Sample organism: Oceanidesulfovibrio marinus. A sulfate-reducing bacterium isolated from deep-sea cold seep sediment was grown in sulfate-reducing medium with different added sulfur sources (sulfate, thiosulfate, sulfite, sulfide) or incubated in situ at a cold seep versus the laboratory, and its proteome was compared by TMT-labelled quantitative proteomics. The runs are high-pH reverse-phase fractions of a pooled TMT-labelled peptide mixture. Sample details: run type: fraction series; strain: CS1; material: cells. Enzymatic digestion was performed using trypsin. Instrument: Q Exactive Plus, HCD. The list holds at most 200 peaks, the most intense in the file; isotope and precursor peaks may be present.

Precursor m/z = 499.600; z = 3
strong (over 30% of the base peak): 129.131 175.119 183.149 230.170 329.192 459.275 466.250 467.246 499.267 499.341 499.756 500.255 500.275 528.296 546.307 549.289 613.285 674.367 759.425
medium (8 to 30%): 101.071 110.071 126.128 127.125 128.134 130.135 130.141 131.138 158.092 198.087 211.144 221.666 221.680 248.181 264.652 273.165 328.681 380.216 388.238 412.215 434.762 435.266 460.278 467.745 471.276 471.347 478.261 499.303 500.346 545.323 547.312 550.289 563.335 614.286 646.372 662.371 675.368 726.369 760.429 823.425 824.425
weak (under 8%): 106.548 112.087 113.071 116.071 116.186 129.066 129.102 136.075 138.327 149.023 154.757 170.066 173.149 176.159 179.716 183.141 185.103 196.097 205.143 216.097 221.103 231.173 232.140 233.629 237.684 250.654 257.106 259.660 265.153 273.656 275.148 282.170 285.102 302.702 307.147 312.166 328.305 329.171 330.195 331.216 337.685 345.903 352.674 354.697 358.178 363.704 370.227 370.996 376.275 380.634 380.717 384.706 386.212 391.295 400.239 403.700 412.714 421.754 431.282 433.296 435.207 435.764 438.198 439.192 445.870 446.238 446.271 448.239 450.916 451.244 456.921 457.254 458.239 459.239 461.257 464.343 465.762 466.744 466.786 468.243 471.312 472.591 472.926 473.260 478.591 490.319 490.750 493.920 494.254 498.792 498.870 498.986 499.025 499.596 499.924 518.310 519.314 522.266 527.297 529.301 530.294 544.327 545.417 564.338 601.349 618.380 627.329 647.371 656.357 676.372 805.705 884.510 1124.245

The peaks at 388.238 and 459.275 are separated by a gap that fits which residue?
Observed difference: 71.037. Matching residue: alanine (A). Residue mass: 71.037.

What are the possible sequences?
(tmt)-GTASQPIM(ox)HPGR [99%]

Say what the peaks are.
y1 at 175.119, y2 at 232.140, y3 at 329.192, y4 at 466.250, y4 2+ at 233.629, y5 at 613.285, y5 2+ at 307.147, y6 at 726.369, y7 at 823.425, y7 2+ at 412.215, b2 at 388.238, b3 at 459.275, b4 at 546.307, b5 at 674.367, b7 at 884.510, y1-NH3 at 158.092, y3-NH3 at 312.166, y4-H2O at 448.239, y5-CH4SO at 549.289, y5-CH4SO 2+ at 275.148, y6-CH4SO at 662.371, y7-CH4SO at 759.425, y7-CH4SO 2+ at 380.216, y7-NH3 2+ at 403.700, b2-H2O at 370.227, b4-H2O at 528.296, b5-H2O at 656.357, a3 at 431.282, a4 at 518.310, a5 at 646.372, parent-NH3 3+ at 493.920, parent 3+ at 499.596, internal-PI-CO at 183.149, internal-SQ-H2O at 198.087, internal-PI at 211.144, internal-SQ at 216.097, internal-M(ox)H-CO at 257.106, internal-M(ox)H at 285.102, internal-PIM(ox) at 358.178, imm(Q) at 101.071, imm(H) at 110.071, imm(R-NH3) at 112.087, whole tag at 230.170, tag reporter at 126.128, tag reporter at 127.125, tag reporter at 128.134, tag reporter at 129.131, tag reporter at 130.135, tag reporter at 130.141, tag reporter at 131.138, whole tag M+1 at 231.173, y3 M+1 at 330.195, y7-CH4SO 2+ M+1 at 380.717, y7 2+ M+1 at 412.714, b3 M+1 at 460.278, parent-NH3 3+ M+1 at 494.254, a4 M+1 at 519.314, b4-H2O M+1 at 529.301, b4 M+1 at 547.312, y5-CH4SO M+1 at 550.289, y5 M+1 at 614.286, a5 M+1 at 647.371, b5 M+1 at 675.368, b5 M+2 at 676.372, y7-CH4SO M+1 at 760.429, y7 M+1 at 824.425

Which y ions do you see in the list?
y1, y2, y3, y4, y5, y6 and y7.